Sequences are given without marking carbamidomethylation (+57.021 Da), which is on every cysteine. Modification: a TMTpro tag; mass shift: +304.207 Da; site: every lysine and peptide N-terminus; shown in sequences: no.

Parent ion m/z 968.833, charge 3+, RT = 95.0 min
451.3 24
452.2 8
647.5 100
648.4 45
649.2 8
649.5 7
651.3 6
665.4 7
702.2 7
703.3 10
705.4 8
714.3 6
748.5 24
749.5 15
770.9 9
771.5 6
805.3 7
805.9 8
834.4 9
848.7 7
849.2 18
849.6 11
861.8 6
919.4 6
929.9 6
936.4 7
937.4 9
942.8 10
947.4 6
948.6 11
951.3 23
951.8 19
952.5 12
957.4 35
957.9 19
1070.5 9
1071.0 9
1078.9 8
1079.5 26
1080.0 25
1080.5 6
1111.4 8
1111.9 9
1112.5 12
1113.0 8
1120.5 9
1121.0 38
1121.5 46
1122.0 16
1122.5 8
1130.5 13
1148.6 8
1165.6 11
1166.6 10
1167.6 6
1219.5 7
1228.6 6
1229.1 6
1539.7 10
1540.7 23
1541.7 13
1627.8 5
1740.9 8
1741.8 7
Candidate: EVATEEFNSDISLSDNTTPVK
Assignment confidence: 0.90
Competing matches: none close
Modified residues: only the fixed ones | Monoisotopic mass: 2903.4897 Da | Explained intensity: 40% | Protein match: Telomere-associated protein RIF1 (RIF1, Q5UIP0) | Residues: 1963-1983 | Taxon: Homo sapiens
Fragment annotation:
y(3): 647.5
y(3) M+1: 648.4
b(18)-H2O 2+: 1121.0
b(17) 2+: 1079.5
y(4): 748.5
y(1): 451.3
y(4) M+1: 749.5
y(8): 1165.6
y(5): 849.6
y(8) M+1: 1166.6
b(11): 1539.7
b(5): 834.4
b(17)-H2O 2+ or b(17)-NH3 2+: 1070.5
y(8)-NH3: 1148.6
y(1) M+1: 452.2
b(10) 2+: 714.3

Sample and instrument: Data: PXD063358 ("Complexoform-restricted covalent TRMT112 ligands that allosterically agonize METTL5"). This sample is of Homo sapiens origin. Recorded for this sample: strain: Ramos; material: cells; extract: streptavidin enrichment of probe-labelled proteins (protein-directed ABPP); method: TMT multiplex, MS3, Orbitrap; multiplexed conditions: DMSO or competitors FWG-1A, FWG-1B, FWG-2A, FWG-2B (50 µM, 3 h) followed by alkyne probes FWG-3A, FWG-3B, FWG-4A, FWG-4B (10 µM, 1 h); fraction: 04. Digestion of the proteins employed trypsin. Fragmentation | CID. Expect fragment mass errors of up to 0.5 m/z.